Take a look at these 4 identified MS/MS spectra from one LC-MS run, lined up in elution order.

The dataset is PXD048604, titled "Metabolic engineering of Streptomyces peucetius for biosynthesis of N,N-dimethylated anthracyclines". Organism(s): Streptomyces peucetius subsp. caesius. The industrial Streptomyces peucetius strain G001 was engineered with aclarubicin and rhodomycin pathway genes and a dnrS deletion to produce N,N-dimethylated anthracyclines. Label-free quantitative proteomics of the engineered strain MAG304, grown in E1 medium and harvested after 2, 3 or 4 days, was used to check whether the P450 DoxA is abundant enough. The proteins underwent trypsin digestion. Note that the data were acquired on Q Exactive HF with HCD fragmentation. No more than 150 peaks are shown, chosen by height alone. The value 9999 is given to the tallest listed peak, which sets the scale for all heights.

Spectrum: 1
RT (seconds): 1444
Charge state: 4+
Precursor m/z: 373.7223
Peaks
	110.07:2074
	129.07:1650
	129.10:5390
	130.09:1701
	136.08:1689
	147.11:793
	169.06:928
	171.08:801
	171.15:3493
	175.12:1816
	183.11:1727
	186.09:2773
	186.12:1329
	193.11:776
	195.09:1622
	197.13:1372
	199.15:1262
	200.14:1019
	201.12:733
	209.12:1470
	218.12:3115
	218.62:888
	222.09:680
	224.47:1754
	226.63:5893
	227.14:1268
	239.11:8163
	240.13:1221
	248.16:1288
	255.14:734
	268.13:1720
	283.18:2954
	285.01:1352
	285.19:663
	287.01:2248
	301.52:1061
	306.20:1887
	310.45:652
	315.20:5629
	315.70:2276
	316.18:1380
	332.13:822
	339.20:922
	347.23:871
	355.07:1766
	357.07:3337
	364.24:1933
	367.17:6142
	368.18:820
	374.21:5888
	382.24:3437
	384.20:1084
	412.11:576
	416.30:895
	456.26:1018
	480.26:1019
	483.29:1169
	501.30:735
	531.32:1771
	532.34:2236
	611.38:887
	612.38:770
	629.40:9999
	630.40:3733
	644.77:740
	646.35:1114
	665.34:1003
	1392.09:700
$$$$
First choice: THQIGQVVPGKVTK [secure, 99%]
Calculated mass: 1490.8569 Da | Bond coverage: 8 of 13 | Species: Streptomyces peucetius
Peak assignments: 110.07 -> immonium H | 129.10 -> y1-18 | 130.09 -> y1-17 | 147.11 -> y1 | 239.11 -> b2 | 248.16 -> y2 | 283.18 -> internal PGK | 285.19 -> internal GKV | 306.20 -> y6-18^2+ | 315.20 -> y6^2+ | 315.70 -> y6^2+ iso1 | 347.23 -> y3 | 367.17 -> b3 | 368.18 -> b3 iso1 | 382.24 -> internal VPGK | 483.29 -> internal PGKVT | 532.34 -> y5 | 611.38 -> y6-18 | 629.40 -> y6 | 630.40 -> y6 iso1 | 665.34 -> b6

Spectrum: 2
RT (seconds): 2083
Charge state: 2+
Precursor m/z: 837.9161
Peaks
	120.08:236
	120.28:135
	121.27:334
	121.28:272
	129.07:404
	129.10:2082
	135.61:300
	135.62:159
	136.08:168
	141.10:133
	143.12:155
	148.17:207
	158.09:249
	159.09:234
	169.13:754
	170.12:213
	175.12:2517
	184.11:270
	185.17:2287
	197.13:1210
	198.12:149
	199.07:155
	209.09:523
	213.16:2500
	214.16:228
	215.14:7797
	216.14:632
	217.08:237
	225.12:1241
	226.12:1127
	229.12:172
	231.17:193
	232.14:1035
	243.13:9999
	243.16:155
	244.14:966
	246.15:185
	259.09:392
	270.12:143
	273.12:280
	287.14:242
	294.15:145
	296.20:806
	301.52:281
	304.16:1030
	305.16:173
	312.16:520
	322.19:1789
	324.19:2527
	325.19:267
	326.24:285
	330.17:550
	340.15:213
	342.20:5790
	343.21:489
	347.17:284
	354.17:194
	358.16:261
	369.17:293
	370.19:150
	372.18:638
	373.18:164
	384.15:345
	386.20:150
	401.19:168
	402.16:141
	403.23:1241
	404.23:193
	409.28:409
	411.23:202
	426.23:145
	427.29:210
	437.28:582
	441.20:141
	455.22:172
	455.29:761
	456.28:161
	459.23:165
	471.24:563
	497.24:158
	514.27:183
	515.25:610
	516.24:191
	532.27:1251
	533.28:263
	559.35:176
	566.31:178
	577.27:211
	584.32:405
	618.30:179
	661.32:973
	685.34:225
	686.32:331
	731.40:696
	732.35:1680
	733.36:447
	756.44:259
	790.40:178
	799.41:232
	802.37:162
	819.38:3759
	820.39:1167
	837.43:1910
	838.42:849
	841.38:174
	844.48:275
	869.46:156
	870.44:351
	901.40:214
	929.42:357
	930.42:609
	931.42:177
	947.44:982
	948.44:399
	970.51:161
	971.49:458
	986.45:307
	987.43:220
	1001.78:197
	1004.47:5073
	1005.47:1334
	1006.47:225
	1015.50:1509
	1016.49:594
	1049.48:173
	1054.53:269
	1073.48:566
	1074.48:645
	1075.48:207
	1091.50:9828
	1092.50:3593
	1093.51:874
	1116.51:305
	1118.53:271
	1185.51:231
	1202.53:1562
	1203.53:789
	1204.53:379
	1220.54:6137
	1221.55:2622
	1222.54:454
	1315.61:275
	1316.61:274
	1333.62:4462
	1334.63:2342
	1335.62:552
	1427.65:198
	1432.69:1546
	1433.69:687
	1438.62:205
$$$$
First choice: EIVLESGQSAEEVER [secure, 99%]
Calculated mass: 1673.8108 Da | Bond coverage: 13 of 14 | Species: Streptomyces peucetius
Peak assignments: 158.09 -> y1-17 | 175.12 -> y1 | 185.17 -> internal IV-28 | 199.07 -> internal ES-18 | 213.16 -> internal IV | 214.16 -> internal IV iso1 | 215.14 -> a2 | 216.14 -> a2 iso1 | 217.08 -> internal ES | 225.12 -> b2-18 | 229.12 -> internal EV | 243.13 -> b2 | 244.14 -> b2 iso1 | 259.09 -> internal EE | 273.12 -> internal SGQ | 287.14 -> y2-17 | 304.16 -> y2 | 312.16 -> internal LES-18 | 324.19 -> b3-18 | 325.19 -> b3-18 iso1 | 326.24 -> internal IVL | 330.17 -> internal LES | 342.20 -> b3 | 343.21 -> b3 iso1 | 386.20 -> y3-17 | 401.19 -> y7-18^2+ | 402.16 -> internal ESGQ | 403.23 -> y3 | 404.23 -> y3 iso1 | 427.29 -> a4 | 437.28 -> b4-18 | 455.29 -> b4 | 532.27 -> y4 | 533.28 -> y4 iso1 | 584.32 -> b5 | 661.32 -> y5 | 732.35 -> y6 | 733.36 -> y6 iso1 | 819.38 -> y7 | 820.39 -> y7 iso1 | 929.42 -> y8-18 | 930.42 -> y8-17 | 931.42 -> y8-17 iso1 | 947.44 -> y8 | 948.44 -> y8 iso1 | 986.45 -> y9-18 | 987.43 -> y9-17 | 1004.47 -> y9 | 1005.47 -> y9 iso1 | 1006.47 -> y9 iso2 | 1073.48 -> y10-18 | 1074.48 -> y10-17 | 1075.48 -> y10-17 iso1 | 1091.50 -> y10 | 1092.50 -> y10 iso1 | 1093.51 -> y10 iso2 | 1202.53 -> y11-18 | 1203.53 -> y11-18 iso1 | 1204.53 -> y11-18 iso2 | 1220.54 -> y11 | 1221.55 -> y11 iso1 | 1315.61 -> y12-18 | 1316.61 -> y12-18 iso1 | 1333.62 -> y12 | 1334.63 -> y12 iso1 | 1335.62 -> y12 iso2 | 1432.69 -> y13 | 1433.69 -> y13 iso1

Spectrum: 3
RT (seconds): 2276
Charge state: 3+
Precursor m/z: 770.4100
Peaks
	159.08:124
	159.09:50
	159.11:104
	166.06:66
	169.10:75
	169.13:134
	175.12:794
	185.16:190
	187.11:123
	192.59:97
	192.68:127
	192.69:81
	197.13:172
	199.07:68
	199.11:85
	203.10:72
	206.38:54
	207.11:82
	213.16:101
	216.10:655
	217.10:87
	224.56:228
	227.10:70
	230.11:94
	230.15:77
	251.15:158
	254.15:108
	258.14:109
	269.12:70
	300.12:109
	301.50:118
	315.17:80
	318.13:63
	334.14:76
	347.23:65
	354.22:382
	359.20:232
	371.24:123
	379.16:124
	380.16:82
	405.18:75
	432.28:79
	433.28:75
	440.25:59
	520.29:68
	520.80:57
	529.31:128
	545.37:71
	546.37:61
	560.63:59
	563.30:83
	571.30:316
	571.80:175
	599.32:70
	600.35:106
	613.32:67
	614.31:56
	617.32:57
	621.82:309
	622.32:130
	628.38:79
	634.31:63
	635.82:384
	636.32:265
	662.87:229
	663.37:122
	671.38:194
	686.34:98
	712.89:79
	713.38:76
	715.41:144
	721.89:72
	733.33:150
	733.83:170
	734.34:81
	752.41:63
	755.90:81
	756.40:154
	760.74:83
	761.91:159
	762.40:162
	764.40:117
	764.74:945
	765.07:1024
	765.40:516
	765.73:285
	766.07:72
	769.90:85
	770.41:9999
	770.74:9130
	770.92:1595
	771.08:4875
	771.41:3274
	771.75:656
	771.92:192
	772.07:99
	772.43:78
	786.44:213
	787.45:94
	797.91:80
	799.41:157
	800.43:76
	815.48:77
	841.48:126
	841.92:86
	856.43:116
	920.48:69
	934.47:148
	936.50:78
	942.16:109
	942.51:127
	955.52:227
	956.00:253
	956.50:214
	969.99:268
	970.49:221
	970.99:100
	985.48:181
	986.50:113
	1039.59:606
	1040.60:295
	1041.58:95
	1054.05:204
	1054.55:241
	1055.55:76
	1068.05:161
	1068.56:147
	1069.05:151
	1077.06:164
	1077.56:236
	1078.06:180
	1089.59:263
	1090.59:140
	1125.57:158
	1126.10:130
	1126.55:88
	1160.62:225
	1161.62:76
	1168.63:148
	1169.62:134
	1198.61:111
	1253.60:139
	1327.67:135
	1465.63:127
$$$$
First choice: RGWAQSIGEREPGVASVSAPVR [secure, 99%]
Calculated mass: 2308.2036 Da | Bond coverage: 15 of 21 | Species: Streptomyces peucetius
Peak assignments: 159.08 -> internal AS | 159.09 -> immonium W | 159.11 -> internal SV-28 | 169.10 -> internal AP | 169.13 -> internal PV-28 | 175.12 -> y1 | 187.11 -> internal SV | 197.13 -> internal PV | 199.11 -> internal EP-28 | 216.10 -> internal QS | 217.10 -> internal QS iso1 | 227.10 -> internal EP | 254.15 -> internal PGV | 258.14 -> internal SIG | 315.17 -> internal GVAS | 354.22 -> y3-17 | 371.24 -> y3 | 520.29 -> y11^2+ | 529.31 -> y5 | 571.30 -> b10^2+ | 571.80 -> b10^2+ iso1 | 628.38 -> y6 | 635.82 -> b11^2+ | 636.32 -> b11^2+ iso1 | 662.87 -> y13^2+ | 663.37 -> y13^2+ iso1 | 686.34 -> b6 | 715.41 -> y7 | 755.90 -> y15^2+ | 762.40 -> b14^2+ | 764.40 -> precursor-18^3+ | 764.74 -> precursor-17^3+ | 765.07 -> precursor-17^3+ iso1 | 765.40 -> precursor-17^3+ iso2 | 765.73 -> precursor-17^3+ iso3 | 770.41 -> precursor^3+ | 770.74 -> precursor^3+ iso1 | 771.08 -> precursor^3+ iso2 | 771.41 -> precursor^3+ iso3 | 786.44 -> y8 | 787.45 -> y8 iso1 | 797.91 -> b15^2+ | 799.41 -> b7 | 856.43 -> b8 | 934.47 -> b18^2+ | 955.52 -> y19^2+ | 969.99 -> b19^2+ | 970.49 -> b19^2+ iso1 | 970.99 -> b19^2+ iso2 | 985.48 -> b9 | 1039.59 -> y11 | 1040.60 -> y11 iso1 | 1068.05 -> b21^2+ | 1068.56 -> b21^2+ iso1 | 1069.05 -> b21^2+ iso2 | 1077.06 -> y21^2+ | 1077.56 -> y21^2+ iso1 | 1078.06 -> y21^2+ iso2 | 1168.63 -> y12 | 1253.60 -> b11-17

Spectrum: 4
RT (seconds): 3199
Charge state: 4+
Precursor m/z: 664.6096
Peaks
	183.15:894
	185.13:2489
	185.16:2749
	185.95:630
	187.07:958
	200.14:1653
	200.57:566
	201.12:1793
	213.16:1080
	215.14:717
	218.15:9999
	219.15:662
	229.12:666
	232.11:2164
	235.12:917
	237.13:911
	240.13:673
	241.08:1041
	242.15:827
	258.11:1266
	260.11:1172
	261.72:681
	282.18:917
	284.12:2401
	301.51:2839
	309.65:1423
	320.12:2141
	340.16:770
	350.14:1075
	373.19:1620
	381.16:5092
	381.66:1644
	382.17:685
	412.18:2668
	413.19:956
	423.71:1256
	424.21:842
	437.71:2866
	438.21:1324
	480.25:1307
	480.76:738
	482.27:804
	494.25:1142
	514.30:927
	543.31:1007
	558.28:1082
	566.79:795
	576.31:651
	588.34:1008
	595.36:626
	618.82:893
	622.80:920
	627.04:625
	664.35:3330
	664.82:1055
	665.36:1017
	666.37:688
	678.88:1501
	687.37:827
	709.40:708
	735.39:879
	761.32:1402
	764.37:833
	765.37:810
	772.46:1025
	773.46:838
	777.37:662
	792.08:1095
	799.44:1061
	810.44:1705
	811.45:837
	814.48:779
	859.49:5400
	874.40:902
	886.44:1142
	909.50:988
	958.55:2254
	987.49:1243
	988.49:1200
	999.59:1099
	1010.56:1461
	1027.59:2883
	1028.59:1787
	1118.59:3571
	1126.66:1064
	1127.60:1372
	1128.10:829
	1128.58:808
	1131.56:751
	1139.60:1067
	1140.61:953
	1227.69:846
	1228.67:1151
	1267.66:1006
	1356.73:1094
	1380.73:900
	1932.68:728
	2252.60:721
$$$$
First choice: ALPGEQPHDLLQETVTNIRPLDAK [probable, 90%]
Calculated mass: 2654.4028 Da | Bond coverage: 10 of 23 | Species: Streptomyces peucetius
Peak assignments: 185.13 -> b2 | 200.14 -> y2-18 | 201.12 -> y2-17 | 218.15 -> y2 | 219.15 -> y2 iso1 | 282.18 -> b3 | 284.12 -> internal PGE | 350.14 -> internal PHD | 412.18 -> internal PGEQ | 413.19 -> internal PGEQ iso1 | 482.27 -> internal RPLD | 514.30 -> y9^2+ | 543.31 -> y5 | 576.31 -> internal PHDLL | 678.88 -> y12^2+ | 687.37 -> y18^3+ | 792.08 -> y21^3+ | 799.44 -> y14^2+ | 909.50 -> y8-17 | 1010.56 -> y9-17 | 1027.59 -> y9 | 1028.59 -> y9 iso1 | 1126.66 -> y10 | 1227.69 -> y11 | 1356.73 -> y12